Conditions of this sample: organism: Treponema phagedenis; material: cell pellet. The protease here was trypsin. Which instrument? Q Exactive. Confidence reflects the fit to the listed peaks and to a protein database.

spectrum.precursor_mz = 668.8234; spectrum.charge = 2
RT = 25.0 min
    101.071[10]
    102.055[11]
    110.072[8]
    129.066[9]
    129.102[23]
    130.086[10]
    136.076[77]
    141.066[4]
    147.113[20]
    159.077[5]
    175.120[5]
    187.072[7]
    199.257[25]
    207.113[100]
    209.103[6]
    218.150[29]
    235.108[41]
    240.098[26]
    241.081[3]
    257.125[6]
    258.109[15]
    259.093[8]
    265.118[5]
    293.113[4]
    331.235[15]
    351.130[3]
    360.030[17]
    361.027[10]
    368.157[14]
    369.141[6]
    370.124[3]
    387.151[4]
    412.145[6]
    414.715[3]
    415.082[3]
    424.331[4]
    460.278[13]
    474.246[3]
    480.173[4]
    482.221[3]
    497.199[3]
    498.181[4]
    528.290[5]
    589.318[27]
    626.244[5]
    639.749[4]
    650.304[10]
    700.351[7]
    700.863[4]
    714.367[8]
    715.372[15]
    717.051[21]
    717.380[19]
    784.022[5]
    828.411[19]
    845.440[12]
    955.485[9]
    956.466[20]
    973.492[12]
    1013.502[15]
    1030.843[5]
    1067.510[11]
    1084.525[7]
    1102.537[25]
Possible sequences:
#1 AYEQQQEEIAK | very high
Elemental formula: C57H89N15O22 | Calculated monoisotopic mass: 1335.6307 Da | Precursor mass error: +1.2 ppm | Intensity explained: 70% | Residues whose order the peaks leave open: A1-Y2
What each peak is:
    101.071[10] "immonium Q"
    102.055[11] "immonium E"
    110.072[8] "unknown"
    129.066[9] "unknown"
    129.102[23] "y1-18"
    130.086[10] "y1-17"
    136.076[77] "immonium Y"
    141.066[4] "unknown"
    147.113[20] "y1"
    159.077[5] "unknown"
    175.120[5] "unknown"
    187.072[7] "unknown"
    199.257[25] "unknown"
    207.113[100] "a2"
    209.103[6] "unknown"
    218.150[29] "y2"
    235.108[41] "b2"
    240.098[26] "int(EQ-18)"
    241.081[3] "int(EE-18)"
    257.125[6] "int(QQ)"
    258.109[15] "int(EQ)"
    259.093[8] "int(EE)"
    265.118[5] "int(YE-28)"
    293.113[4] "int(YE)"
    331.235[15] "y3"
    351.130[3] "unknown"
    360.030[17] "unknown"
    361.027[10] "unknown"
    368.157[14] "unknown"
    369.141[6] "int(QEE-18)"
    370.124[3] "unknown"
    387.151[4] "int(QEE)"
    412.145[6] "unknown"
    414.715[3] "unknown"
    415.082[3] "unknown"
    424.331[4] "unknown"
    460.278[13] "y4"
    474.246[3] "unknown"
    480.173[4] "unknown"
    482.221[3] "unknown"
    497.199[3] "unknown"
    498.181[4] "unknown"
    528.290[5] "unknown"
    589.318[27] "y5"
    626.244[5] "unknown"
    639.749[4] "unknown"
    650.304[10] "unknown"
    700.351[7] "y6-17"
    700.863[4] "unknown"
    714.367[8] "unknown"
    715.372[15] "unknown"
    717.051[21] "unknown"
    717.380[19] "y6"
    784.022[5] "unknown"
    828.411[19] "y7-17"
    845.440[12] "y7"
    955.485[9] "y8-18"
    956.466[20] "y8-17"
    973.492[12] "y8"
    1013.502[15] "unknown"
    1030.843[5] "unknown"
    1067.510[11] "unknown"
    1084.525[7] "y9-18"
    1102.537[25] "y9"